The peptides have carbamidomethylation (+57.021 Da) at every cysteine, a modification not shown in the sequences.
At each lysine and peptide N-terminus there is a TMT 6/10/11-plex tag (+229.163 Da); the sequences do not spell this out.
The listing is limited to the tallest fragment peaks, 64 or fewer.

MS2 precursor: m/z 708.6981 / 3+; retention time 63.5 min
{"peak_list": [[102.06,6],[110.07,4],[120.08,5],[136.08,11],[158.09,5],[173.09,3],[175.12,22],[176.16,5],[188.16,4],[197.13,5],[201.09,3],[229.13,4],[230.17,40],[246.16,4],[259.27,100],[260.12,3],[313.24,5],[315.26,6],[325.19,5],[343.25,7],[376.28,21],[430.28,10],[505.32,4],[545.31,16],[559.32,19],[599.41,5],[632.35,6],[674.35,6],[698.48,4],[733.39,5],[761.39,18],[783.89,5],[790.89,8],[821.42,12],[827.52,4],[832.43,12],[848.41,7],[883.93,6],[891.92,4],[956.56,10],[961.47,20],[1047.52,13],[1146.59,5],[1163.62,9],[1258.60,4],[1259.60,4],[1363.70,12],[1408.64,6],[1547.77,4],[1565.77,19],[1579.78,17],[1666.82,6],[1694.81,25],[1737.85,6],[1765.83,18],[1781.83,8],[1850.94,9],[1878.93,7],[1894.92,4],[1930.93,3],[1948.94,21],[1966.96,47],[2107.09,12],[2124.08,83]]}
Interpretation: ISDSEAEVSRFDEAIAR, 0.99
PTMs: only the fixed ones
Molecular formula: C87[13C]4H147N24[15N]O33
Theoretical neutral mass: 2123.0698 Da
Error: +1.3 ppm
Intensity explained: 57%
Cleavages seen: 13 of 16
Protein match: Phosphoenolpyruvate-protein phosphotransferase (ptsI, P08838)
Taxon: Bacillus subtilis
Measured neutral mass: 2123.072 Da
Termini: one end was not made by the enzyme
Order not shown by the fragments: S2-D3, V8-R10
Matched peaks: Imm-E at 102.06 | Imm-F at 120.08 | y1-NH3 at 158.09 | y1 at 175.12 | y2-NH3 at 229.13 | tag ion at 230.17 | y2 at 246.16 | a1 at 315.26 | b1 at 343.25 | b3 at 545.31 | y5 at 559.32 | b4 at 632.35 | y6 at 674.35 | a5 at 733.39 | b5 at 761.39 | y7 at 821.42 | b6 at 832.43 | b7 at 961.47 | y9-NH3 at 1047.52 | y10-NH3 at 1146.59 | y10 at 1163.62 | y12 at 1363.70 | b12-H2O at 1547.77 | b12 at 1565.77 | y14 at 1579.78 | a13 at 1666.82 | b13 at 1694.81 | a14 at 1737.85 | b14 at 1765.83 | y16 at 1781.83 | a15 at 1850.94 | b15 at 1878.93 | prec at 2124.08

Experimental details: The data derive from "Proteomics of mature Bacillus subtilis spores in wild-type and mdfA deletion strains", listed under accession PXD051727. The sample analysed here came from Bacillus subtilis PY79. Sample conditions: strain: PY79; material: mature spores; extract: high pH reversed-phase peptide fraction; fraction: 1. The digest was prepared with trypsin. The instrument used was Orbitrap Fusion.